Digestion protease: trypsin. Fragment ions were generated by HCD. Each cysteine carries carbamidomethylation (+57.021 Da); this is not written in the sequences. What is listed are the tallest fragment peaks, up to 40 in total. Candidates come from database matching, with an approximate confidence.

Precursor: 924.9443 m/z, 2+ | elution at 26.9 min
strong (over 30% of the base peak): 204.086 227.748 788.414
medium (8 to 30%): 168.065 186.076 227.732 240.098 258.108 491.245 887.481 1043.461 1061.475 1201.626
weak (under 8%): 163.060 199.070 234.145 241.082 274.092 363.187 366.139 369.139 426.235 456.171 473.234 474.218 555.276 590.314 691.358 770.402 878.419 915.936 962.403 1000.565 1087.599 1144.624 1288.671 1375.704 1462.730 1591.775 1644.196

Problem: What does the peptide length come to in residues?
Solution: The peptide is 18 residues long.

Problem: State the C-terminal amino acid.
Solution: It is lysine (K).

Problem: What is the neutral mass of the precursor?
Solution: Result 1847.874 Da; calc: (m/z − 1.00728) × 2.

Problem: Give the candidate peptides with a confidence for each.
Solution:
1) EQESSSGGSLVPTVQESK | 0.99

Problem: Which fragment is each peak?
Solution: 788.414 y7; 240.098 b2-18; 1061.475 b11; 887.481 y8; 491.245 y4; 1043.461 b11-18; 258.108 b2; 241.082 b2-17; 369.139 b3-18; 1288.671 y13; 474.218 y4-17; 234.145 y2; 1462.730 y15; 426.235 int. PTVQ; 555.276 int. PTVQE; 1087.599 y10; 770.402 y7-18; 962.403 b10; 456.171 b4-18; 915.936 precursor-18(2+); 473.234 y4-18; 1144.624 y11; 1375.704 y14; 363.187 y3; 1591.775 y16; 590.314 y5; 691.358 y6; 1000.565 y9

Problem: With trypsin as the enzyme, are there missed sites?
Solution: It has none.

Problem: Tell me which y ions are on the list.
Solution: y2, y3, y4, y5, y6, y7, y8, y9, y10, y11, y13, y14, y15 and y16.

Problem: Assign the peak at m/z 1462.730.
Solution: m/z 1462.730 = y15; the last 15 residues (SSSGGSLVPTVQESK), charge 1+.

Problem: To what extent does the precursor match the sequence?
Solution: -0.4 ppm, based on a calculated m/z of 924.9447.